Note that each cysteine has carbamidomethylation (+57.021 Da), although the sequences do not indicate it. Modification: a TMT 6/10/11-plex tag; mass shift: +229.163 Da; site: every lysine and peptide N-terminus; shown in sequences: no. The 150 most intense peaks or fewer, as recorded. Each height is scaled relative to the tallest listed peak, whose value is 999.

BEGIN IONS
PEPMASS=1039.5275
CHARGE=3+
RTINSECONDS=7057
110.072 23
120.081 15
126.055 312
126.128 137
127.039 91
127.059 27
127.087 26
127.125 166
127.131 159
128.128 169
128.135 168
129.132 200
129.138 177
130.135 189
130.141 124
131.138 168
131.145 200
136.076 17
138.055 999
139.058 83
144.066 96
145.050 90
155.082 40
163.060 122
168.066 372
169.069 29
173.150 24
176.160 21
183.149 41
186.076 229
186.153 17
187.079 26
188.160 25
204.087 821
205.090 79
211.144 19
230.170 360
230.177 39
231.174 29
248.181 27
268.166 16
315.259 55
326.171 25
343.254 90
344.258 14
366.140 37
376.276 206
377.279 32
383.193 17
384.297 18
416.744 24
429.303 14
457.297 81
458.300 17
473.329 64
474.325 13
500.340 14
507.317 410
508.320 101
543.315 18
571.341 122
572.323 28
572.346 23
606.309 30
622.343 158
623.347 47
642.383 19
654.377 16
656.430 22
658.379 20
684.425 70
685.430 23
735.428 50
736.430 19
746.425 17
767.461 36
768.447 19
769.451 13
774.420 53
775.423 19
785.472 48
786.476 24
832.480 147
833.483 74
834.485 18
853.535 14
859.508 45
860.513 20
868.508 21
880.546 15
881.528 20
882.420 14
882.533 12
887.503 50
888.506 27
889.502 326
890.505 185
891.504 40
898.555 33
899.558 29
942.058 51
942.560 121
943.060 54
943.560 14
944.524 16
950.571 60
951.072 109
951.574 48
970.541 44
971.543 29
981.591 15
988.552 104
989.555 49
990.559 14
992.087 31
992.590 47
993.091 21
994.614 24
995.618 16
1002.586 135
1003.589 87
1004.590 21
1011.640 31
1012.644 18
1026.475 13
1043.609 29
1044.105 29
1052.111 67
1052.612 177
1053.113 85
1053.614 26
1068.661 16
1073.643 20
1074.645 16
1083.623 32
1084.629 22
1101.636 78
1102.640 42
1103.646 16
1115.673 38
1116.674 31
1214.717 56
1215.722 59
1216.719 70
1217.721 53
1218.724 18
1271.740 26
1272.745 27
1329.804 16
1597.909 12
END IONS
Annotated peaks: 376.276 y1 +K, 507.317 y2 +M, 622.343 y3 +D, 735.428 y4 +L, 832.480 y5 +P, 416.744 y5^2, 889.502 y6 +G, 1002.586 y7 +I, 1115.673 y8 +I, 1216.719 y9 +T, 1329.804 y10 +I, 343.254 b1 +L, 457.297 b2 +N, 571.341 b3 +N, 684.425 b4 +I, 785.472 b5 +T, 898.555 b6 +I, 1011.640 b7 +I, 1068.661 b8 +G, 767.461 b5-H2O, 768.447 b5-NH3, 880.546 b6-H2O, 881.528 b6-NH3, 994.614 b7-NH3, 315.259 a1, 429.303 a2, 656.430 a4, 138.055 ox HexNAc fragment, 144.066 ox HexNAc fragment, 168.066 ox HexNAc-2H2O, 186.076 ox HexNAc-H2O, 204.087 ox HexNAc, 366.140 ox HexHexNAc, 950.571 Y0^2, 1052.111 Y1^2, 127.087 int(GP-CO), 155.082 int(GP), 183.149 int(PL-CO), 211.144 int(PL), 268.166 int(IGP), 326.171 int(PLD), 383.193 int(GPLD), 230.170 intact tag, 126.128 reporter, 127.125 reporter, 127.131 reporter, 128.128 reporter, 128.135 reporter, 129.132 reporter, 129.138 reporter, 130.135 reporter, 130.141 reporter, 131.138 reporter, 131.145 reporter, 139.058 ox HexNAc fragment 13C, 169.069 ox HexNAc-2H2O 13C, 187.079 ox HexNAc-H2O 13C, 205.090 ox HexNAc 13C, 231.174 intact tag 13C, 344.258 b1 13C, 377.279 y1 13C, 458.300 b2 13C, 508.320 y2 13C, 572.346 b3 13C, 623.347 y3 13C, 685.430 b4 13C, 736.430 y4 13C, 769.451 b5-NH3 13C, 786.476 b5 13C, 833.483 y5 13C, 834.485 y5 13C2, 882.533 b6-NH3 13C, 890.505 y6 13C, 891.504 y6 13C2, 899.558 b6 13C, 951.072 Y0^2 13C, 951.574 Y0^2 13C2, 995.618 b7-NH3 13C, 1003.589 y7 13C, 1004.590 y7 13C2, 1012.644 b7 13C, 1116.674 y8 13C, 1217.721 y9 13C, 1218.724 y9 13C2
First choice: LNN(HexNAc2Hex5)ITIIGPLDMK 90%
Molecular formula: C126[13C]8H228N20[15N]2O58S | Monoisotopic mass: 3115.5498 Da | Error: +3.5 ppm | Intensity explained: 76% | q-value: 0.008 | Neutral mass: 3115.561 Da | Residues the ladder does not order: none

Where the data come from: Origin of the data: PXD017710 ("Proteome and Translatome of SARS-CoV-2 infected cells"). The sample was prepared from Homo sapiens. The proteins underwent trypsin digestion. Note that the data were acquired on Q Exactive HF with HCD fragmentation.